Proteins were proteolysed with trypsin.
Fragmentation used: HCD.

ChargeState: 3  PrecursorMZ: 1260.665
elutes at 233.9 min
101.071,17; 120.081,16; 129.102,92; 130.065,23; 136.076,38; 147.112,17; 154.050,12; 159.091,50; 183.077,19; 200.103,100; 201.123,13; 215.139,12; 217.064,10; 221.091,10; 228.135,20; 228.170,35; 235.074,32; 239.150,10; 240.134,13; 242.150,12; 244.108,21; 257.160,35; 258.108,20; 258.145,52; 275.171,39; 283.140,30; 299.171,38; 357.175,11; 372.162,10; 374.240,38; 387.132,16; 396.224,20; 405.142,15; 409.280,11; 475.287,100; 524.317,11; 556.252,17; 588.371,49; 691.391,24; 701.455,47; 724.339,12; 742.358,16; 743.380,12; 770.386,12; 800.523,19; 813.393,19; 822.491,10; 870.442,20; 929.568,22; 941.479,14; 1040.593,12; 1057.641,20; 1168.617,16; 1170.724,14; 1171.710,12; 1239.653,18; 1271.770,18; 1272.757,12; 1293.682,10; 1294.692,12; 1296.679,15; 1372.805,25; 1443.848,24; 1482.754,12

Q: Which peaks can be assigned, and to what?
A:
ion	m/z
b2	200.103
y4	475.287
y1-H2O	129.102
y2-NH3	258.145
immonium W	159.091
y5	588.371
y6	701.455
y2	275.171
y3	374.240
immonium Y	136.076
b3	299.171
int. VK	228.170
y2-H2O	257.160
int. SM(ox)	235.074
int. PGQ	283.140
y12	1372.805
b7-H2O	691.391
y13	1443.848
y8	929.568
int. GW	244.108
int. QV	228.135
int. PGQL	396.224
int. QE	258.108
b2-NH3	183.077
y7	800.523
b12	1239.653
y11	1271.770
immonium Q	101.071
int. PGQLC(cam)	556.252
y1	147.112
b11	1168.617
b13	1296.679
y10	1170.724
int. TV	201.123
int. TL	215.139
y9-NH3	1040.593
int. QL	242.150
b14	1482.754
b15++	770.386
int. QEV	357.175
b5	524.317
b8	822.491
int. SM(ox)-H2O	217.064
int. GY	221.091

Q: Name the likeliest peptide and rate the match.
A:
1. AQVKPGQLC(cam)SVAGWGYVSM(ox)STLATTLQEVLLTVQK (confident)

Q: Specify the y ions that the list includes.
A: y1, y2, y3, y4, y5, y6, y7, y8, y10, y11, y12 and y13.

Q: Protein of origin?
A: Granzyme H (GZMH, P20718), residues 134 to 168.